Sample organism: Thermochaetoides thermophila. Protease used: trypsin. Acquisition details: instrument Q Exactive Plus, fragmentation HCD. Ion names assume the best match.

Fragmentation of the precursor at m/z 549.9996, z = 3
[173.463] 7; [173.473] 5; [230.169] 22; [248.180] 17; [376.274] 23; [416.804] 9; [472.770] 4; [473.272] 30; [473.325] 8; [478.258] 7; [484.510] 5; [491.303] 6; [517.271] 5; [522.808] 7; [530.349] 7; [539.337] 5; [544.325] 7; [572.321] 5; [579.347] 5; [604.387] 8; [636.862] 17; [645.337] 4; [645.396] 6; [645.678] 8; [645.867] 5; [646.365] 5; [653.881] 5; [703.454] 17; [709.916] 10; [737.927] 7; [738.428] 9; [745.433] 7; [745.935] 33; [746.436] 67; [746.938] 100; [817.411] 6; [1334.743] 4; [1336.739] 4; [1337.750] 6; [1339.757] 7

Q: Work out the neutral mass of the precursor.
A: 1646.977 Da, found by subtracting 1.00728 from the m/z and multiplying the difference by 3.

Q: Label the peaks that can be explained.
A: 376.274 [y(1) +K[+229.1629]] | 491.303 [y(2) +D] | 604.387 [y(3) +L] | 703.454 [y(4) +V] | 645.396 [y(7)^2 +NK[+229.1629]D] | 473.272 [b(4)^2] | 522.808 [b(5)^2 +V] | 579.347 [b(6)^2 +L] | 636.862 [b(7)^2 +D] | 544.325 [p-NH3^3] | 230.169 [whole tag]

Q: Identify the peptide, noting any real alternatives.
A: {"[+229.1629]-ENK[+229.1629]DVLDK[+229.1629]": 0.99}

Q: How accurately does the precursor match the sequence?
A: The calculated value is m/z 550.0010, and the resulting error is -2.5 ppm.

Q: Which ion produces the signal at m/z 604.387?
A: The signal at m/z 604.387 corresponds to y(3), namely the last 3 residues (LDK), charge 1+.